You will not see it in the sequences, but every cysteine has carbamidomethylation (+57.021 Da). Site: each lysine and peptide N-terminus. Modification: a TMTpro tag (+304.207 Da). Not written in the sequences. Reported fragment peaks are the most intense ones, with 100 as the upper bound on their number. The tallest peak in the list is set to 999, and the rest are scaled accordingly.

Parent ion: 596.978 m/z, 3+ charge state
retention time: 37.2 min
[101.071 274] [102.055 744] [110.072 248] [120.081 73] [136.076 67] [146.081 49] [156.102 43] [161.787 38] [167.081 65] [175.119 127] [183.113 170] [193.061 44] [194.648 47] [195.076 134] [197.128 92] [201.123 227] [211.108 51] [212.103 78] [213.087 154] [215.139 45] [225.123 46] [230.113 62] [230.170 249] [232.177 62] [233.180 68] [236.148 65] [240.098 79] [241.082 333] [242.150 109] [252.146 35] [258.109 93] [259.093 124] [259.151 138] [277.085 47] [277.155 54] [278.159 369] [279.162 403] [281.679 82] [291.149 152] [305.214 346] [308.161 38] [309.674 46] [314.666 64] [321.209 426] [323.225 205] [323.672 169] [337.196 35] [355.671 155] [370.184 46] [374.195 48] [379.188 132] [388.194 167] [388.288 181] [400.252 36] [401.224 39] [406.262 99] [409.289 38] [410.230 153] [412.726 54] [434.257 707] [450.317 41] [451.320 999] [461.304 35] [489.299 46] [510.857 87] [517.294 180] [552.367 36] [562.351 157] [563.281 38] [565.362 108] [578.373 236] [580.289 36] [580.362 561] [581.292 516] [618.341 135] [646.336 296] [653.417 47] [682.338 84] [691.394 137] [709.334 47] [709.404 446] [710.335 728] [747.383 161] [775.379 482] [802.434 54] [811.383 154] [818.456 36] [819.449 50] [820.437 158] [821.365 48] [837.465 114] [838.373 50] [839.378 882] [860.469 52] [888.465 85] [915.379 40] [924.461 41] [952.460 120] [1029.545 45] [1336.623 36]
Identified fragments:
- 451.320: y1
- 580.362: y2
- 709.404: y3
- 837.465: y4
- 434.257: b1
- 581.292: b2
- 710.335: b3
- 839.378: b4
- 952.460: b5
- 562.351: y2-H2O
- 281.679: y2-H2O 2+
- 691.394: y3-H2O
- 819.449: y4-H2O
- 820.437: y4-NH3
- 410.230: y4-H2O 2+
- 517.294: b2-CH4SO
- 563.281: b2-H2O
- 646.336: b3-CH4SO
- 775.379: b4-CH4SO
- 821.365: b4-H2O
- 888.465: b5-CH4SO
- 406.262: a1
- 682.338: a3
- 811.383: a4
- 924.461: a5
- 101.071: Imm-Q
- 102.055: Imm-E
- 305.214: cleaved tag
Sequence: EM(ox)EELQEEK
Probability correct: 99%
Also possible: none in contention
Modified residues: oxidation on M2
Molecular formula: C63[13C]14H127N13[15N]4O28S
Theoretical neutral mass: 1787.9108 Da
Bonds covered: 8 of 8
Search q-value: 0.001
Neutral mass: 1787.912 Da
Order taken from the database: none

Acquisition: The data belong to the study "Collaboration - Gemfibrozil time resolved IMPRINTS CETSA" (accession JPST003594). Source species: Homo sapiens. Experimental condition: strain: PC3; fraction: 17. Digested with trypsin. Instrument: Q Exactive; fragmentation: HCD.